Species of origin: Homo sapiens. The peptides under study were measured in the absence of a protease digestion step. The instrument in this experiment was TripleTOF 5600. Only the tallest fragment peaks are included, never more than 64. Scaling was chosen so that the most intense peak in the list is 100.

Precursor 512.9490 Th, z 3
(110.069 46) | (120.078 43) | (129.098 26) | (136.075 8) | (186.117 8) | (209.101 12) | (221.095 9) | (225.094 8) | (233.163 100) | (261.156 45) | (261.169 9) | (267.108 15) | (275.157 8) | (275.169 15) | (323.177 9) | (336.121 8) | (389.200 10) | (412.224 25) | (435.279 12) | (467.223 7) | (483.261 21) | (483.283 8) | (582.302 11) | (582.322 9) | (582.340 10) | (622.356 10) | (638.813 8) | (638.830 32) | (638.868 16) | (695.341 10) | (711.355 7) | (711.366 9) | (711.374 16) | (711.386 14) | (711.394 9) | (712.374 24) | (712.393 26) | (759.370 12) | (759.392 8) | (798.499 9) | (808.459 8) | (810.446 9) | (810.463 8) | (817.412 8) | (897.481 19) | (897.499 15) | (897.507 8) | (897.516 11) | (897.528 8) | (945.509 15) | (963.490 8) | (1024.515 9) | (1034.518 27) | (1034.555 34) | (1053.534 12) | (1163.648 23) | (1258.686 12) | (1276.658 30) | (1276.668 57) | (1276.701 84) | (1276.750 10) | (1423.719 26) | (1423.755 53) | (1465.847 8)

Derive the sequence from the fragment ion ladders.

For precursor m/z 512.9490 and charge 3+: neutral mass 1535.825 Da.

We read the y series from the C-terminus, starting from water plus a proton (19.018):
y? 275.169: +256.151 = a mass that would fit K + Q
y? 412.224: +137.055 = H
y? 483.261: +71.037 = A
y? 582.340: +99.079 = V
y? 711.374: +129.034 = E
y? 810.446: +99.072 = V
y? 897.481: +87.035 = S
y? 1034.555: +137.074 = H
y? 1276.668: +242.113 = a mass that would fit E + L/I, or N + Q
y? 1423.719: +147.051 = F
The gap from the last y ion to the whole peptide (MH+) is 113.11, which corresponds to L/I

Putting the steps together: LF[gap 242.113]HSVEVAH[gap 256.151]. This is not a full sequence. Read L as L or I.

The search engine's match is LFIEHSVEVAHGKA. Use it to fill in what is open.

Gap 242.113 -> IE (242.127)
Gap 256.151 -> GKA (256.154)
Calculated mass 1535.810 Da; observed 1535.825 Da.

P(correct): 99%
Ions assigned: 275.169: y3 +GKA; 412.224: y4 +H; 483.261: y5 +A; 582.340: y6 +V; 711.374: y7 +E; 810.446: y8 +V; 897.481: y9 +S; 1034.555: y10 +H; 582.302: y11++ +E; 1276.668: y12 +I; 638.830: y12++; 1423.719: y13 +F; 712.374: y13++; 261.156: b2 +LF; 1258.686: y12-H2O; 622.356: b5-H2O; 808.459: b7-H2O; 233.163: a2; 209.101: internal AH; 225.094: internal HS; 267.108: internal EH; 323.177: internal HGK; 467.223: internal IEHS; 110.069: immonium H; 120.078: immonium F